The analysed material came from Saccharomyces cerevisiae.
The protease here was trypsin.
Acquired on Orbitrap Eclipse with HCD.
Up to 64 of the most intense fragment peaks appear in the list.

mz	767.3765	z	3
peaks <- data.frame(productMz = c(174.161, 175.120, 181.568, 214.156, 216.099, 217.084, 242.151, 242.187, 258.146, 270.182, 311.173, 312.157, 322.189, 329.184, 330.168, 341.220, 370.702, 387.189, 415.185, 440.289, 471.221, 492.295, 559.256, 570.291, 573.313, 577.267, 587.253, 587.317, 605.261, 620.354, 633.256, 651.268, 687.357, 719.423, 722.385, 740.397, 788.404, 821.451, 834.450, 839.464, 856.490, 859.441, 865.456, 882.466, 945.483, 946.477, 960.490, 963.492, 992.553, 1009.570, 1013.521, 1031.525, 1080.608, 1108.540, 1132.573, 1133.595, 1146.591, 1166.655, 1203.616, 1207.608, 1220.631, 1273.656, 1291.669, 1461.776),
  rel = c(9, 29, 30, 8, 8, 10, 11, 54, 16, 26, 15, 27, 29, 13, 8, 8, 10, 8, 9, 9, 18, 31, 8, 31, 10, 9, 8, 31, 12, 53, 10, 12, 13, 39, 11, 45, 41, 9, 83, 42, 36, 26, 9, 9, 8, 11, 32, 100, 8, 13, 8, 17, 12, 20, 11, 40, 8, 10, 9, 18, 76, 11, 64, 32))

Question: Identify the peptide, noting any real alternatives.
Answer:
1. DTLFSLSSDTTTATATNNNK[Acetyl]R	0.99

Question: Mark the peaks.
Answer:
| m/z | ion |
|---|---|
| 175.120 | y(1)+ |
| 217.084 | b(2)+ |
| 312.157 | b(3)-H2O+ |
| 330.168 | b(3)+ |
| 573.313 | y(4)+ |
| 687.357 | y(5)+ |
| 788.404 | y(6)+ |
| 859.441 | y(7)+ |
| 960.490 | y(8)+ |
| 1013.521 | y(9)-H2O+ |
| 1031.525 | y(9)+ |
| 1132.573 | y(10)+ |